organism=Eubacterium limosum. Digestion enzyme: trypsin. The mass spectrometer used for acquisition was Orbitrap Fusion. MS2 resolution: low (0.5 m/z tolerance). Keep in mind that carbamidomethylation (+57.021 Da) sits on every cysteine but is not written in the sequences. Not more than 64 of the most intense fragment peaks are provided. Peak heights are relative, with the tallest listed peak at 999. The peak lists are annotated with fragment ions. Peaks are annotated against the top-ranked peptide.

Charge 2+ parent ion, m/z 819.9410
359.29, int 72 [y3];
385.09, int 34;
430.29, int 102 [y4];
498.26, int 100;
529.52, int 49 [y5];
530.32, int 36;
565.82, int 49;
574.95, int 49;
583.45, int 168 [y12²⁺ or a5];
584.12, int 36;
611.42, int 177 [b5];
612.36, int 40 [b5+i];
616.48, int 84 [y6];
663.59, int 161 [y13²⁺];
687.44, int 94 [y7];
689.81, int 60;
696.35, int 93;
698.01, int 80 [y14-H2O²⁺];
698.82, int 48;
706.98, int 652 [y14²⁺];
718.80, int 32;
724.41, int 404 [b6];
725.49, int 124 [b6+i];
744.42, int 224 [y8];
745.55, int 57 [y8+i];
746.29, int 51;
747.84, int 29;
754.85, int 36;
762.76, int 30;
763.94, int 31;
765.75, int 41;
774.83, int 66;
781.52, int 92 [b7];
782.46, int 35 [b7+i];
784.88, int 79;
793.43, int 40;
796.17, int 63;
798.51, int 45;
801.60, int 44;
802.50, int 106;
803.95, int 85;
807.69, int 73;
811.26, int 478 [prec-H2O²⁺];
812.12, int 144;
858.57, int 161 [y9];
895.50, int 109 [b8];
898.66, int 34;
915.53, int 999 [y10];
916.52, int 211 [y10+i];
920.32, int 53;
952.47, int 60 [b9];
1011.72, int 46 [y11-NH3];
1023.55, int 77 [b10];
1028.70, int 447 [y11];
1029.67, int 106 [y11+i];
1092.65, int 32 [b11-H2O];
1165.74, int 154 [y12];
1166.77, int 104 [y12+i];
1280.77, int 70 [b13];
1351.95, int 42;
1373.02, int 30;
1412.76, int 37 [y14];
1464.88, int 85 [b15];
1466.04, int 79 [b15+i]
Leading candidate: LISCHLGNGASVAAIR - confident, 99%
Formula: C69H119N23O21S | Share of listed intensity explained: 78% | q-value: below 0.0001 | Source protein: Acetate kinase (ackA, A0AAC9QVB0) | Species: Eubacterium limosum